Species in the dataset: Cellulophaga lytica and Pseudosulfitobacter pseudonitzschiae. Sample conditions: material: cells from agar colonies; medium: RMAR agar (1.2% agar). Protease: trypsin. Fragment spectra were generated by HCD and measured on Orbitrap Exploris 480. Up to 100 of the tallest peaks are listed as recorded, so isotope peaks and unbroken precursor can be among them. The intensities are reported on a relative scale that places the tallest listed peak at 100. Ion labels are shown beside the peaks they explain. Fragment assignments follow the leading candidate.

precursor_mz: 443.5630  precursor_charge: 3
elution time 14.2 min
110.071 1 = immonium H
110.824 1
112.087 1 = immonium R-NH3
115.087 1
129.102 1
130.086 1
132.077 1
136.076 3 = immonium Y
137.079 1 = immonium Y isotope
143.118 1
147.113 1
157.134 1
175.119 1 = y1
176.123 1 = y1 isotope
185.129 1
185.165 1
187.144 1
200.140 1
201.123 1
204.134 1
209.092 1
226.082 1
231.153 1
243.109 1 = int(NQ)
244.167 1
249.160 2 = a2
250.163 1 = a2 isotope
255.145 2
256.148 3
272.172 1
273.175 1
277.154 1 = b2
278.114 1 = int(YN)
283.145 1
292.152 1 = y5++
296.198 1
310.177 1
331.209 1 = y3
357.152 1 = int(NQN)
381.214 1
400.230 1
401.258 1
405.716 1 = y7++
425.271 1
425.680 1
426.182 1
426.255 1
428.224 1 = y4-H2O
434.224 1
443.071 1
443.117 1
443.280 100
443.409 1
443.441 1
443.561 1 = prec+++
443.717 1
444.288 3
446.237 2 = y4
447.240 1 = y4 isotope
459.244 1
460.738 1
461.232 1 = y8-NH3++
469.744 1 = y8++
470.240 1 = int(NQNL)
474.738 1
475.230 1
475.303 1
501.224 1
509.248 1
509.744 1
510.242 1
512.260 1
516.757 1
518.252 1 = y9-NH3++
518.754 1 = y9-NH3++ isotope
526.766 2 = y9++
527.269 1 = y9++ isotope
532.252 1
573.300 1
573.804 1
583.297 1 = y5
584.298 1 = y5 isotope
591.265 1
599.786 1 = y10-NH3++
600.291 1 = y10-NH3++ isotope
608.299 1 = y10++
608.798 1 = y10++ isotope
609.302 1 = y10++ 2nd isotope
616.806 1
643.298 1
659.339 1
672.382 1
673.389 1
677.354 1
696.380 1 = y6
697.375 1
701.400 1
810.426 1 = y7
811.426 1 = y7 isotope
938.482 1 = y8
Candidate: LYNQNLHN(deam)GVR
Probability correct: 0.99
Competing matches: none
Monoisotopic mass: 1327.6633 Da
Mass error: +2.9 ppm
Share of listed intensity explained: 15%
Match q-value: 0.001
Residues whose order the peaks leave open: G9-V10